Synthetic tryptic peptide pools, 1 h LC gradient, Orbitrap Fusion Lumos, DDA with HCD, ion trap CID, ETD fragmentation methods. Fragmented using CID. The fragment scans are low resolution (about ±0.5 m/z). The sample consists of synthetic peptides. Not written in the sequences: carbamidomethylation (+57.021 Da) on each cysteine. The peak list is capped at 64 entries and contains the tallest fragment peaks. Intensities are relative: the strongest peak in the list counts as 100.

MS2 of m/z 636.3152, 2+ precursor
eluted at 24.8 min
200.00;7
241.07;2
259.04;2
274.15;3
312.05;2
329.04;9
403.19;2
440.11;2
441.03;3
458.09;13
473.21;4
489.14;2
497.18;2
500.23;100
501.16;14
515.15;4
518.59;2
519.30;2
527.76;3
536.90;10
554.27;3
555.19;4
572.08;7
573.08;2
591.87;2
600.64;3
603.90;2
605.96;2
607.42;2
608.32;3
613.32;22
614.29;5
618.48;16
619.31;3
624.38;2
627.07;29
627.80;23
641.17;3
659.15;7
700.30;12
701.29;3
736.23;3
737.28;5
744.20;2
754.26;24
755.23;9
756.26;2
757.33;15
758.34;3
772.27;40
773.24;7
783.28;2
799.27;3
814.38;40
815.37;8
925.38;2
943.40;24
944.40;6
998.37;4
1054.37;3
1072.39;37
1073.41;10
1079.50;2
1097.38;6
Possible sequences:
- AQEEGGSLPEVR (confidence 99%)
Matched intensity: 83%
Bond coverage: 10 of 11
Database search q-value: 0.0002
Measured neutral mass: 1270.616 Da
Order not fixed by the main ion series: A1-Q2
Peak annotations: 500.23 y4, 772.27 b8, 814.38 y8, 1072.39 y10, 627.07 parent-H2O++, 943.40 y9, 754.26 b8-H2O, 613.32 y5, 757.33 y7, 501.16 y4 M+1, 458.09 b4, 700.30 y6, 536.90 y10++, 1073.41 y10 M+1, 329.04 b3, 815.37 y8 M+1, 659.15 b7, 200.00 b2, 773.24 b8 M+1, 572.08 b6, 944.40 y9 M+1, 1097.38 b11, 614.29 y5 M+1, 515.15 b5, 998.37 b10, 555.19 b6-NH3, 1054.37 y10-H2O, 274.15 y2, 701.29 y6 M+1, 758.34 y7 M+1, 441.03 b4-NH3, 641.17 b7-H2O, 554.27 b6-H2O, 312.05 b3-NH3, 403.19 y3, 573.08 b6 M+1, 925.38 y9-H2O, 440.11 b4-H2O